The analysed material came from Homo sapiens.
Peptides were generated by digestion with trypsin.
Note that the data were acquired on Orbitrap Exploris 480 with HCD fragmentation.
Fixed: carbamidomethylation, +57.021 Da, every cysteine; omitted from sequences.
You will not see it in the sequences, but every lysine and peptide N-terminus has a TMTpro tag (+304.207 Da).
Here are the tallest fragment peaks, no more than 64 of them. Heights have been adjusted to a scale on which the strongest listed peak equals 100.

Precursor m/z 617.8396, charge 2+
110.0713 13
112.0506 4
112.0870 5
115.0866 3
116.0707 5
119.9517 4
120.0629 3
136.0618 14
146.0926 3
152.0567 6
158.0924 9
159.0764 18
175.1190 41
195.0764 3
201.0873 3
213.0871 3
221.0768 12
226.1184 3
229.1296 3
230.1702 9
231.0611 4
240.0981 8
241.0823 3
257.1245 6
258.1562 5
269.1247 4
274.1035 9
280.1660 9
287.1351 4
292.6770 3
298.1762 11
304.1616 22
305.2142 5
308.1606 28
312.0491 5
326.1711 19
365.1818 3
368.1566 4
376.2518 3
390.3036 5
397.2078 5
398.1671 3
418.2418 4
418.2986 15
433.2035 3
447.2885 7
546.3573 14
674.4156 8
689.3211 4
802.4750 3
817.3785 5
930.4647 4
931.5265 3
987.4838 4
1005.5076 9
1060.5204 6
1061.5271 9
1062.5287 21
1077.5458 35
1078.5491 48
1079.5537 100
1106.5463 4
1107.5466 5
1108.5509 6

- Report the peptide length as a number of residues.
  7 residues.

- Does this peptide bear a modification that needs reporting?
  No.

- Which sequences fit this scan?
  LQQQEER
Reliability: 0.99

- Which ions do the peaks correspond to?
  y1	175.1190
y2	304.1616
b1	418.2986
b2	546.3573
y1-NH3	158.0924
b3	674.4156
R-NH3 immonium	112.0870
a1	390.3036
whole tag	305.2142
y6	817.3785
y2-NH3	287.1351
y5	689.3211
b4	802.4750
y3	433.2035